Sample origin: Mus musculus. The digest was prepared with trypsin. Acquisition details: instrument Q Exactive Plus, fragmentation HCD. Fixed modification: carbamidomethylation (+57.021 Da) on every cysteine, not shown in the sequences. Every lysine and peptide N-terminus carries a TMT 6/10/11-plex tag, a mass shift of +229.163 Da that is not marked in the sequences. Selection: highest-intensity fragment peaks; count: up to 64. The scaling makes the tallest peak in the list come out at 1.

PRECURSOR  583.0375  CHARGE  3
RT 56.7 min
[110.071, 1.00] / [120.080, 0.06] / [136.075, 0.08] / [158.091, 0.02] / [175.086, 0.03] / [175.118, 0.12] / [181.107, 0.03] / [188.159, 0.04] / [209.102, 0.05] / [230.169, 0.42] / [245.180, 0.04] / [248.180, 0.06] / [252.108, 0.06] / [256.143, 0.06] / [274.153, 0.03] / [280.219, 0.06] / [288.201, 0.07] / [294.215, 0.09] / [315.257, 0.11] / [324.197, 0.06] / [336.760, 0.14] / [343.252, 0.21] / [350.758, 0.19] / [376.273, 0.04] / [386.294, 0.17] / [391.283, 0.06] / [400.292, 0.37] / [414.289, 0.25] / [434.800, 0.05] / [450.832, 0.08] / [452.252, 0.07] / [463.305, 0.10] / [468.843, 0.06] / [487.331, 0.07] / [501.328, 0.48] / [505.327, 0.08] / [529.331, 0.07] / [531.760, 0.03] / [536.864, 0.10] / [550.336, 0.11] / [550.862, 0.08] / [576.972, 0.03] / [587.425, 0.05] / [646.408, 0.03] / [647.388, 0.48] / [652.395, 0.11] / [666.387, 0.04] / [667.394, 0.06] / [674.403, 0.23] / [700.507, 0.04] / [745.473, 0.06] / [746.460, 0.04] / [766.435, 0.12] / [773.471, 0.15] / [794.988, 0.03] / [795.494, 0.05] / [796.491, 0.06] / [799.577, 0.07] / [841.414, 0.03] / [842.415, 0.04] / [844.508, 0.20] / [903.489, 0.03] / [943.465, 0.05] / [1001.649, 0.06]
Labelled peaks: 230.169 is cleaved tag, 294.215 is b1^2, 324.197 is y4^2, 350.758 is b2^2, 376.273 is y1, 391.283 is b3-18^2, 400.292 is b3^2, 463.305 is y2, 501.328 is b4^2, 550.336 is y3, 550.862 is b5^2, 587.425 is b1, 647.388 is y4, 700.507 is b2, 746.460 is y5, 799.577 is b3, 1001.649 is b4
Peptide call: KLVW(+15.99)VPSSK
Assignment confidence: highly likely, 90%
Competing matches: none
Modified residues: oxidation on W4
Monoisotopic mass: 1746.1012 Da
Mass error: -6.0 ppm
Share of listed intensity explained: 37%
Bonds covered: 8 of 8
Protein: Myosin-9 (Myh9, Q8VDD5)
Residues: 30-38
Order not fixed by the main ion series: none